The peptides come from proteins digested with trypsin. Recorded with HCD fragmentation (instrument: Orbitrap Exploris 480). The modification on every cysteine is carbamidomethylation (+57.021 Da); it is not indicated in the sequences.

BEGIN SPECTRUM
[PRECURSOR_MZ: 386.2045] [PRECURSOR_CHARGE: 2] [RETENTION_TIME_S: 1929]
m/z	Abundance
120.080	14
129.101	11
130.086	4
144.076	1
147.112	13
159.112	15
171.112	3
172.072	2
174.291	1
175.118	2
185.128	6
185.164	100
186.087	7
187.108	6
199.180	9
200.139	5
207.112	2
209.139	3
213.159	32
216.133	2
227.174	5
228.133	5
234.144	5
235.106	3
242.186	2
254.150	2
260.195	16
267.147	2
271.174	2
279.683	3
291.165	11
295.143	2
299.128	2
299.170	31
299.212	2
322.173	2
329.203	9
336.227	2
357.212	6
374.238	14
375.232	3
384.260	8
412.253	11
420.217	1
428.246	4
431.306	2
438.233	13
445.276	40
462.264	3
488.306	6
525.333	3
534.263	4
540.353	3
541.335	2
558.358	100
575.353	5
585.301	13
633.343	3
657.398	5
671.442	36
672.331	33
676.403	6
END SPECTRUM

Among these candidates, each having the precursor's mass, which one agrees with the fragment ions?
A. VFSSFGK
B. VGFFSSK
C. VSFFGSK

Answer: C
Count the b and y ions that match: 3 for A, 3 for B and 7 for C.

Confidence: 99%
Fragment matches: 120.08 immonium F; 129.10 y1-H2O; 130.09 y1-NH3; 147.11 y1; 159.11 a2; 187.11 b2; 216.13 y2-H2O; 234.14 y2; 291.17 y3; 438.23 y4; 585.30 y5; 672.33 y6